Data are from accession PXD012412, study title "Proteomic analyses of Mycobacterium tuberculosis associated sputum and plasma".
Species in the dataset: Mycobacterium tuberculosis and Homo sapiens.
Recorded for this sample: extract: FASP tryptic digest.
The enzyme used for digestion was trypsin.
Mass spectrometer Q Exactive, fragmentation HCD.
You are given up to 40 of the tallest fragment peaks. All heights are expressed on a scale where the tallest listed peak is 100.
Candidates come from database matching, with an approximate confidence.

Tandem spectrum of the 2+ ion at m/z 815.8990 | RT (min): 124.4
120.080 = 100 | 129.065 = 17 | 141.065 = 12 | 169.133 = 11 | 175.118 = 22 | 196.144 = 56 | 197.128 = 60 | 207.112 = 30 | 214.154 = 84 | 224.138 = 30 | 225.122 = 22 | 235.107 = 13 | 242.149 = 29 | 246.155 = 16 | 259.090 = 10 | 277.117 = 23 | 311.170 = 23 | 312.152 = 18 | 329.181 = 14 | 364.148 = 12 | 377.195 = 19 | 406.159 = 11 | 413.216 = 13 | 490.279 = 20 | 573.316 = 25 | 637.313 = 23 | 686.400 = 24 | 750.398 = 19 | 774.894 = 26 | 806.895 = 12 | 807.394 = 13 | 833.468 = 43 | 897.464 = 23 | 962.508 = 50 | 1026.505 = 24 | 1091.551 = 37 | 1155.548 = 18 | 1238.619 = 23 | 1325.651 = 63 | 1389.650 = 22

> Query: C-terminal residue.
R (arginine).

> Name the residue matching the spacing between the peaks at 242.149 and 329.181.
Peak-to-peak difference 87.032; matches serine (S), residue mass 87.032.

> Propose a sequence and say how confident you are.
QLSFEEFIM[+15.9949]LMAR - 99%

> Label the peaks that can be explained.
immonium F at 120.080; y1 at 175.118; SF-CO internal at 207.112; a2 at 214.154; b2-H2O at 224.138; b2-NH3 at 225.122; SF internal at 235.107; b2 at 242.149; y2 at 246.155; EE internal at 259.090; FE internal at 277.117; b3-H2O at 311.170; b3-NH3 at 312.152; b3 at 329.181; SFE internal at 364.148; y3 at 377.195; FEE internal at 406.159; y4 at 490.279; y5-CH4SO at 573.316; y5 at 637.313; y6-CH4SO at 686.400; y6 at 750.398; precursor-H2O²⁺ at 806.895; precursor-H2O²⁺ 13C at 807.394; y7-CH4SO at 833.468; y7 at 897.464; y8-CH4SO at 962.508; y8 at 1026.505; y9-CH4SO at 1091.551; y9 at 1155.548; y10-CH4SO at 1238.619; y11-CH4SO at 1325.651; y11 at 1389.650

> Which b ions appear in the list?
b2 and b3.